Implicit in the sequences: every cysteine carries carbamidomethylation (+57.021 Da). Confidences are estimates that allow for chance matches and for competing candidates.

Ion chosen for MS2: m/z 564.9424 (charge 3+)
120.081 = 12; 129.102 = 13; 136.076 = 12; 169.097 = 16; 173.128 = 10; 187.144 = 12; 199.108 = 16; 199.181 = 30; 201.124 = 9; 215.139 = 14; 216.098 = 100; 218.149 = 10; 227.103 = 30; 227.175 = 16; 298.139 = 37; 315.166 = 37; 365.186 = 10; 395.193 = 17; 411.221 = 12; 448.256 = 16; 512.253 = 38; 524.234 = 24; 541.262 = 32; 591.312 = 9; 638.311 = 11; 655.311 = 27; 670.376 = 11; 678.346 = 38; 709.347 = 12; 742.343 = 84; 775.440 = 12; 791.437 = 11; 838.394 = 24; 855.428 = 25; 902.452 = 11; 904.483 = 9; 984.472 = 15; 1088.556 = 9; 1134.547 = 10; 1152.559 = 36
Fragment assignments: y2+ 218.149, y3+ 365.186, y4+ 512.253, y5+ 655.311, y6+ 742.343, y7+ 855.428, y8+ 984.472, y10+ 1152.559, b2+ 216.098, b3+ 315.166, b5+ 541.262, b6+ 638.311, b7+ 709.347, b8+ 838.394, y1-H2O+ 129.102, y2-NH3+ 201.124, y4-CH4SO+ 448.256, y5-CH4SO+ 591.312, y6-CH4SO+ 678.346, y10-CH4SO+ 1088.556, y10-H2O+ 1134.547, b3-NH3+ 298.139, b4-NH3+ 395.193, b5-NH3+ 524.234, int(PA) 169.097, int(PE-CO) 199.108, int(PE) 227.103, int(PAEL) 411.221, immonium F 120.081
Likeliest peptide: TNVPEPAELSE(me)FM(ox)AK
How sure: 90%
Modified residues: methylation on E11 and oxidation on M13
Formula: C74H117N17O26S
Calculated monoisotopic mass: 1691.8076 Da
Precursor mass error: -1.3 ppm
Backbone bonds with an ion: 11 of 14
Observed mass: 1691.805 Da
Order taken from the database: T1-N2, P4-E5, A14-K15

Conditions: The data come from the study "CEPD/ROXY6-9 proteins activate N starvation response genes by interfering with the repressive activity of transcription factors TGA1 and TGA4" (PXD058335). The sample was prepared from Arabidopsis thaliana. Protease used: trypsin. Run on Q Exactive HF. Processing: isotope clusters collapsed and converted to charge 1; other peaks left as measured.